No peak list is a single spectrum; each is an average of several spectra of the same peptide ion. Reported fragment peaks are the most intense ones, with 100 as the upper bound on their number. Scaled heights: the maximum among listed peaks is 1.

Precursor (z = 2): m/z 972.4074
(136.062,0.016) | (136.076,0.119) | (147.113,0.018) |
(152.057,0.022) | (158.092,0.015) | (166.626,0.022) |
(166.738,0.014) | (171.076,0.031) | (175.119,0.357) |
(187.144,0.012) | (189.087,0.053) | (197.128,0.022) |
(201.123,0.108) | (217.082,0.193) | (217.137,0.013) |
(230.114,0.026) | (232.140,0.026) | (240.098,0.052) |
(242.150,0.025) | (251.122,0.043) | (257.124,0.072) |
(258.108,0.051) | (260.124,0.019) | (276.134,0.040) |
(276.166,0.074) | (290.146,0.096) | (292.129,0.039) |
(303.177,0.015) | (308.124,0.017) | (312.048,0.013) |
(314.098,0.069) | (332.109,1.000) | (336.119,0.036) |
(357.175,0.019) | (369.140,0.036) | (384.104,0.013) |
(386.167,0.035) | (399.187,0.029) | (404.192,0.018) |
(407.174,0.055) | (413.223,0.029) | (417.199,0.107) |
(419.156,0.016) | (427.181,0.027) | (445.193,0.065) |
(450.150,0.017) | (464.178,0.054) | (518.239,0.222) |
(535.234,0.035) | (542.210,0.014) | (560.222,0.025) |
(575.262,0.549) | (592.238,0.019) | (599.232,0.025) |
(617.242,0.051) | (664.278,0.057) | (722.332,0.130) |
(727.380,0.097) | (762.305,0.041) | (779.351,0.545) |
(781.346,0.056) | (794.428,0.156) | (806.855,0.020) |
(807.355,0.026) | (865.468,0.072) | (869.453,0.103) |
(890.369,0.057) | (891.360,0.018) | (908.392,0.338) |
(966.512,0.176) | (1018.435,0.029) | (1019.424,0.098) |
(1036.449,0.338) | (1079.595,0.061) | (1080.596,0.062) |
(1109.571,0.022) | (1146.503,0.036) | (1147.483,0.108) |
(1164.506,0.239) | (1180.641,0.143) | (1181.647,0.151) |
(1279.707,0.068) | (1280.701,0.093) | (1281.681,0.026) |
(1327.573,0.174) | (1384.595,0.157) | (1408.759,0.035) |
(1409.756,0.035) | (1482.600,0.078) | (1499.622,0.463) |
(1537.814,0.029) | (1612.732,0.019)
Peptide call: TDDLN[+0.9840]GYQQEGFGPMDR
Reliability: confident
Also possible: -
PTMs: deamidation on N5 | Formula: C81H118N22O32S | Intensity explained: 61% | From protein: Oxygen-dependent choline dehydrogenase (betA, P17444) | Residues: 173-189 | Taxon: Escherichia coli | Residues whose order the peaks leave open: T1-D2, Q8-E10, P14-M15
Fragment annotation:
immonium Y	136.076
y1-NH3	158.092
y1	175.119
a2	189.087
b2	217.082
internal QE-CO	230.114
internal QE-H2O	240.098
internal QQ	257.124
internal QE	258.108
y2	290.146
internal YQ	292.129
b3-H2O	314.098
b3	332.109
internal N[+0.9840]GY	336.119
internal QQE	386.167
a4	417.199
b4-H2O	427.181
b4	445.193
internal N[+0.9840]GYQ	464.178
y4	518.239
b5-H2O	542.210
b5	560.222
y5	575.262
b6-H2O	599.232
b6	617.242
y6	722.332
y7	779.351
y14++	806.855
y14++ iso1	807.355
y10-H2O	1146.503
y10	1164.506
y11	1327.573
y12	1384.595
y13-NH3	1482.600
y13	1499.622

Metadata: Species: Escherichia coli. Tandem mass spectra were obtained by HCD.